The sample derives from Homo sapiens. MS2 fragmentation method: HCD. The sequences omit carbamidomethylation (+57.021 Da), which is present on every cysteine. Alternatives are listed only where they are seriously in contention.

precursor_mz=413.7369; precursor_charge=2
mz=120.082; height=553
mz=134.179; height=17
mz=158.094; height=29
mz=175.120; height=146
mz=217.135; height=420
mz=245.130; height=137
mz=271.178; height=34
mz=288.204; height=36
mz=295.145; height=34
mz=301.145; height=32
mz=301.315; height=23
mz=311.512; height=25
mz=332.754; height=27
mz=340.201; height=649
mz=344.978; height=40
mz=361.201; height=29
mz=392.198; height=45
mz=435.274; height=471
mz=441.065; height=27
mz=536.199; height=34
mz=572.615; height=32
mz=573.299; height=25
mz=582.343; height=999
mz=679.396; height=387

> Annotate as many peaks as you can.
175.120 = y1 +R, 288.204 = y2 +L, 435.274 = y3 +F, 582.343 = y4 +F, 679.396 = y5 +P, 340.201 = y5^2, 245.130 = b2 +FP, 392.198 = b3 +F, 158.094 = y1-NH3, 271.178 = y2-NH3, 217.135 = a2, 295.145 = int. FF, 120.082 = Imm-F

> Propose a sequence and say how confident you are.
1. FPFFLR - near certain

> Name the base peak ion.
The peak at m/z 582.343 comes from y4, that is, the last 4 residues (FFLR), charge 1+.